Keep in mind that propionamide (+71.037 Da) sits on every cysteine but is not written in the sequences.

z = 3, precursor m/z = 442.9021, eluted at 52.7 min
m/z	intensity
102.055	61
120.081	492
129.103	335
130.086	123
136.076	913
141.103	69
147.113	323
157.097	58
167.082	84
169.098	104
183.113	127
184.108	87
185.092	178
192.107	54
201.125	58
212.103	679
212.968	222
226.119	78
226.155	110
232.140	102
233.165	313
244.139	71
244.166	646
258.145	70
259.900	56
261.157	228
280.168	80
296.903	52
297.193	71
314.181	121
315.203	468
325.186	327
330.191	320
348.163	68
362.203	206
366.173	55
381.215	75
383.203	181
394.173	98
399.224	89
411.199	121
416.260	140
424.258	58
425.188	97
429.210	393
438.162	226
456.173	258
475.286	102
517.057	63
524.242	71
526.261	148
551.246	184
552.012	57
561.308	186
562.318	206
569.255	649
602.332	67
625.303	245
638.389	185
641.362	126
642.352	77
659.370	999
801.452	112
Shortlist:
1) EDPNLVPSITNK, 99%
Modifications: none | Precursor error: +1.3 ppm | Intensity explained: 39% | Backbone bonds with an ion: 8 of 11 | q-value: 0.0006 | Protein match: Cytochrome c oxidase subunit 5B, mitochondrial (COX5B, P00428) | Residues: 75-86 | Organism: Bos taurus | Residues whose order the peaks leave open: E1-N4
Matched peaks: y(1) 147.113; y(2) 261.157; y(3) 362.203; y(4) 475.286; y(5) 562.318; y(6) 659.370; y(6)(2+) 330.191; b(4) 456.173; b(5) 569.255; y(1)-18 129.103; y(1)-17 130.086; y(6)-18 641.362; y(6)-17 642.352; b(4)-18 438.162; b(5)-18 551.246; a(1) 102.055; int(PNL) 325.186; int(PSIT) 399.224; int(PNLV) 424.258

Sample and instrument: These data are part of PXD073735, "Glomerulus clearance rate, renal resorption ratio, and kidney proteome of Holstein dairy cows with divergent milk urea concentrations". This one is from Bos taurus. Experimental condition: strain: German Holstein; material: kidney cortex and medulla; medium: total mixed ration, 15% crude protein. The protein sample was treated with trypsin for digestion. Spectra were acquired on Q Exactive HF.